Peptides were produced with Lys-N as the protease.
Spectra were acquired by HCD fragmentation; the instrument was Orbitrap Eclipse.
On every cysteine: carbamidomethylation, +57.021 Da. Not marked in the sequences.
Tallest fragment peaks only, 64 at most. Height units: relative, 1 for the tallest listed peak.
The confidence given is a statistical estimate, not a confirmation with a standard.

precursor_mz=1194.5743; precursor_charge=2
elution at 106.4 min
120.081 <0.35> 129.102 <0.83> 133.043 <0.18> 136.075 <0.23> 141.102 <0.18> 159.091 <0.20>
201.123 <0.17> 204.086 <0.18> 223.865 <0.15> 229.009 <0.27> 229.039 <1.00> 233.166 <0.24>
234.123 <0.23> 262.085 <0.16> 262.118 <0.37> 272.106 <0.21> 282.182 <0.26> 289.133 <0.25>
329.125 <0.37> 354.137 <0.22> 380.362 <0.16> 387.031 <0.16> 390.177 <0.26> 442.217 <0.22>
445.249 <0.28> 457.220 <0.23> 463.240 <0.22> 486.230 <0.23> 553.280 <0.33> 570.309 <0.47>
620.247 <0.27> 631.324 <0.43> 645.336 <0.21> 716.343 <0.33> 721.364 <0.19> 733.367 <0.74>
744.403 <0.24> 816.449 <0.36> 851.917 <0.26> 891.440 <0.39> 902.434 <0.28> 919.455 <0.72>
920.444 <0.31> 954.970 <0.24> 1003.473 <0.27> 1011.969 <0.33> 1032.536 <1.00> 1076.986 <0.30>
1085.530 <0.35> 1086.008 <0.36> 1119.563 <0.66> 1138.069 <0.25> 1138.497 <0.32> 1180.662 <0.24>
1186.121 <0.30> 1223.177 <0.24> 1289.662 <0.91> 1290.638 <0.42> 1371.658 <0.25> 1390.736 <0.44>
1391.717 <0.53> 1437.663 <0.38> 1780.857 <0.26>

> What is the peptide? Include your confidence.
* KCPALYWLSGLTCTEQNFIS (confidence 0.99)

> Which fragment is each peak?
120.081 = imm F, 133.043 = imm C(cam), 136.075 = imm Y, 159.091 = imm W, 201.123 = y2-18, 234.123 = internal NF-28, 262.085 = internal TC, 262.118 = internal NF, 272.106 = b2-17, 282.182 = internal PAL, 289.133 = b2, 390.177 = internal QNF, 445.249 = internal PALY, 457.220 = b4, 553.280 = b5-17, 570.309 = b5, 631.324 = internal PALYW, 645.336 = b11^2, 716.343 = b6-17, 733.367 = b6, 902.434 = b7-17, 919.455 = b7, 954.970 = b16^2, 1003.473 = b17-17^2, 1011.969 = b17^2, 1032.536 = b8, 1076.986 = b18-17^2, 1085.530 = b18^2, 1119.563 = b9, 1289.662 = b11, 1390.736 = b12, 1780.857 = b15

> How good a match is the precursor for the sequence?
Against the calculated m/z of 1194.5718, the error is +2.1 ppm.

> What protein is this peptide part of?
S-formylglutathione hydrolase (ESD, P10768), residues 44 to 63.

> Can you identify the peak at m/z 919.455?
m/z 919.455 is due to b7, that is, the first 7 residues (KCPALYW), charge 1+.

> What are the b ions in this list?
b2, b4, b5, b6, b7, b8, b9, b11, b12, b15, b16, b17 and b18.